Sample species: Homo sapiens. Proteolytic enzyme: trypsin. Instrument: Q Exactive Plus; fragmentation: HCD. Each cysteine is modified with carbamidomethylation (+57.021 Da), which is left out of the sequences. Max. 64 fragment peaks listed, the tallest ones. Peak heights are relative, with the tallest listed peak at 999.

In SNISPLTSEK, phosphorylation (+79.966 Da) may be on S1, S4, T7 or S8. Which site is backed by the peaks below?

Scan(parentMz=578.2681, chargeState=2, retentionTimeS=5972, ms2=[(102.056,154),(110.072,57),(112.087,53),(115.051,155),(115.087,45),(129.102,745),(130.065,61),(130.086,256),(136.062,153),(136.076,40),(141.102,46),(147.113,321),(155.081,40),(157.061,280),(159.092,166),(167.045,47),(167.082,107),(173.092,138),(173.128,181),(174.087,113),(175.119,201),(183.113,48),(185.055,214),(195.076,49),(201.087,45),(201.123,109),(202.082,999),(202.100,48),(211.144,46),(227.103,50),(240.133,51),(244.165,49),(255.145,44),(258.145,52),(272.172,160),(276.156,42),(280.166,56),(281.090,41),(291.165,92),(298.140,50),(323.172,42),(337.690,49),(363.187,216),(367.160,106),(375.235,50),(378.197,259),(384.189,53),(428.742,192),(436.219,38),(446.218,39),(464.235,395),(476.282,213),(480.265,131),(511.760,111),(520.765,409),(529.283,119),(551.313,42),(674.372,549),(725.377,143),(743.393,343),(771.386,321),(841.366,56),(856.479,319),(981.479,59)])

On the basis of b2 at 202.082 and y7 at 841.366, the site that fits is S4, not S1. The assignment to S4 agrees with y6^2 at 337.690, y4 at 464.235 and y6 at 674.372, while the assignment to T7 does not. A fit to y3 at 363.187, y4 at 464.235 and y6 at 674.372 is obtained with S4 and not with S8. Modification site S4, peptide SNIS(ph)PLTSEK.

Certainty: 99%
Fragment assignments:
ion	m/z
imm E	102.056
y1-18	129.102
y1-17	130.086
y1	147.113
a2	174.087
b2-17	185.055
b2	202.082
internal PL	211.144
y2-18	258.145
y2	276.156
internal IS(ph)	281.090
b3-17	298.140
y6^2	337.690
y3	363.187
b4-98	384.189
y8-98^2	428.742
y4	464.235
precursor-98^2	529.283
y6	674.372
y7-98	743.393
y7	841.366
y8-98	856.479